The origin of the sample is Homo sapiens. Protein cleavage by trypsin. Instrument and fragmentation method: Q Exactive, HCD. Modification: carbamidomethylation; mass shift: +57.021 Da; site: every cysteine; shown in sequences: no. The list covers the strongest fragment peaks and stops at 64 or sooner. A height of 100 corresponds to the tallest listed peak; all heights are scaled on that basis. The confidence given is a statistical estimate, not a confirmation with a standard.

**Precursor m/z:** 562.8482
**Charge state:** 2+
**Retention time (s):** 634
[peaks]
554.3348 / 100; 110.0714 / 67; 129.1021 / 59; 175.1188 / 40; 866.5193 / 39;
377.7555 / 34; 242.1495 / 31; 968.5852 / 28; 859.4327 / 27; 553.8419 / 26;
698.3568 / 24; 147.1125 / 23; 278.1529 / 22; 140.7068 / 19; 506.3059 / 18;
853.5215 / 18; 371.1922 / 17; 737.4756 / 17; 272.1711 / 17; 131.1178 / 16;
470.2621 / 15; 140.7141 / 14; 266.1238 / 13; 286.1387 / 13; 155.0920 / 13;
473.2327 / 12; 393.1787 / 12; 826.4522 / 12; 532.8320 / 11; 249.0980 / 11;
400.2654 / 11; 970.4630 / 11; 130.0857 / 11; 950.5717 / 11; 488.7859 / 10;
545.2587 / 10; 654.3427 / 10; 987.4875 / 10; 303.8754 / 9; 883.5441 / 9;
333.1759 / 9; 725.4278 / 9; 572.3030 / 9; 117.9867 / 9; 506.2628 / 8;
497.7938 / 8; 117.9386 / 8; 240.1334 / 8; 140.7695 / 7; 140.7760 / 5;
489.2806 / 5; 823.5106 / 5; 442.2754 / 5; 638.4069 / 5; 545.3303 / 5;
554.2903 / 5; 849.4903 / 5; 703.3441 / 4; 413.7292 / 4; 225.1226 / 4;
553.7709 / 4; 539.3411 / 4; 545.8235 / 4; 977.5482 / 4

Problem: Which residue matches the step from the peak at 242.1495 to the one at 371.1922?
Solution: The match is glutamate (E): gap 129.0427, residue mass 129.0426.

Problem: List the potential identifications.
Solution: LQEVVRKPR
Probability correct: 0.99

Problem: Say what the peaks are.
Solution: {"175.1188": "y1", "225.1226": "b2-NH3", "242.1495": "b2", "272.1711": "y2", "371.1922": "b3", "377.7555": "y6 2+", "400.2654": "y3", "442.2754": "y7 2+", "470.2621": "b4", "497.7938": "y8-NH3 2+", "506.3059": "y8 2+", "539.3411": "y4-NH3", "553.8419": "p-H2O 2+", "554.3348": "p-NH3 2+", "638.4069": "y5-NH3", "725.4278": "b6", "737.4756": "y6-NH3", "853.5215": "b7", "866.5193": "y7-NH3", "883.5441": "y7", "950.5717": "b8"}

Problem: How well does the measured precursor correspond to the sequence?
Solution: The theoretical m/z is 562.8486, which gives an error of -0.6 ppm.